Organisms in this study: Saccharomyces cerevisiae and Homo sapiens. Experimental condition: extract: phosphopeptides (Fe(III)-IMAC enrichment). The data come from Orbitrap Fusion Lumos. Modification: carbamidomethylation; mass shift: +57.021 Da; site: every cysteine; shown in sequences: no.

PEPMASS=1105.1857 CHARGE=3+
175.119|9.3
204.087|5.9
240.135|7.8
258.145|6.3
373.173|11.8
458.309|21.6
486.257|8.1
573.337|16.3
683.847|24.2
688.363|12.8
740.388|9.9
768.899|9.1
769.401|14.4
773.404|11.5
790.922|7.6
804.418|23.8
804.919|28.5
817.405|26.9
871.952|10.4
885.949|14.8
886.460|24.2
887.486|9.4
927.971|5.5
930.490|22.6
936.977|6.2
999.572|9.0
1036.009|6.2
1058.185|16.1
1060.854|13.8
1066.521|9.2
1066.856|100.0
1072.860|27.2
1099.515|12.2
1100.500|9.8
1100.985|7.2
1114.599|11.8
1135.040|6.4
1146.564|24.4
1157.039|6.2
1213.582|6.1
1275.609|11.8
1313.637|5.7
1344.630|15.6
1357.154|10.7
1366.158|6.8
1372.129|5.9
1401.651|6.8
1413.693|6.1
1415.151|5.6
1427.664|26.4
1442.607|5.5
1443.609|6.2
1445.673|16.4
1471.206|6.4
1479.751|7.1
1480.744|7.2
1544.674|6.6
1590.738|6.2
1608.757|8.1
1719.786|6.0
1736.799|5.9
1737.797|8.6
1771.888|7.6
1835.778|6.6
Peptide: KEDISSLILDHDLGAYTS(ph)ESEIEDDAIVR, fairly confident
Mods: phosphorylation on S18 | Chemical formula: C138H222N35O57P | Order not fixed by the main ion series: K1-E2, S5-L7, H11-D12, S20-E21, A26-V28
What each peak is:
175.119  y1
240.135  b2-18
258.145  b2
373.173  b3
458.309  y4
486.257  b4
573.337  y5
683.847  b12(2+)
688.363  y6
740.388  b13(2+)
768.899  b14(2+)
769.401  b14(2+) isotope
773.404  b7
804.418  b15(2+)
804.919  b15(2+) isotope
817.405  y7
885.949  b16(2+)
886.460  b16(2+) isotope
930.490  y8
999.572  b9
1099.515  prec-17(3+)
1114.599  b10
1146.564  y10
1275.609  y11
1344.630  y12-98
1415.151  b26-98(2+)
1442.607  y12
1443.609  y12 isotope
1445.673  y13-98
1736.799  y16-98
1737.797  y16-98 isotope